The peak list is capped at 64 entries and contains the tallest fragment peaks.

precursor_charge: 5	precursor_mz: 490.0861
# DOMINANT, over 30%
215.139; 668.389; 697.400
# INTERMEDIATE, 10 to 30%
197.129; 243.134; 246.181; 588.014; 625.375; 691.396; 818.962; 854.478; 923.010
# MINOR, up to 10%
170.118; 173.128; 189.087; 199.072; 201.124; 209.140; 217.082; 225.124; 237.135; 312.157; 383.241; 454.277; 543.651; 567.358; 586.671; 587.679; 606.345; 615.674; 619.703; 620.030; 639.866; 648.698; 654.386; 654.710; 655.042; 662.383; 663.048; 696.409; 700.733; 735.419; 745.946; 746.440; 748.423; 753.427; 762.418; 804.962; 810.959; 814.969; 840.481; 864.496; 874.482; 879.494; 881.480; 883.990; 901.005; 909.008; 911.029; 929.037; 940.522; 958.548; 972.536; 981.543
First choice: IEISELNRVIQRLQGEIAHVK selected as M+1 (confidence 0.90)
Modifications: none; Elemental formula: C107H185N33O32; Theoretical neutral mass: 2444.3863 Da; Intensity explained: 64%; Organism: Homo sapiens; Measured neutral mass: 2445.394 Da (M+1 peak)
Annotation: 173.128 is IS-CO internal, 189.087 is SE-CO internal, 199.072 is SE-H2O internal, 201.124 is IS internal, 209.140 is HV-CO internal, 215.139 is a2+, 217.082 is SE internal, 225.124 is b2-H2O+, 237.135 is HV internal, 243.134 is b2+, 246.181 is y2+, 383.241 is y3+, 454.277 is y4+, 567.358 is y5+, 587.679 is y15+++, 588.014 is y15+++ iso1, 625.375 is y16+++, 639.866 is y11++, 668.389 is y17+++, 696.409 is y6+, 697.400 is y18+++, 735.419 is y7-H2O+, 745.946 is y13++, 753.427 is y7+, 881.480 is y8+, 929.037 is y16-NH3++

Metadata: Species: Homo sapiens. Conditions of this sample: strain: U2OS; treatment: untreated; time: 0 h; extract: His10-SUMO-2 conjugate purification (denaturing). The digestion used trypsin. Fragmentation type: HCD.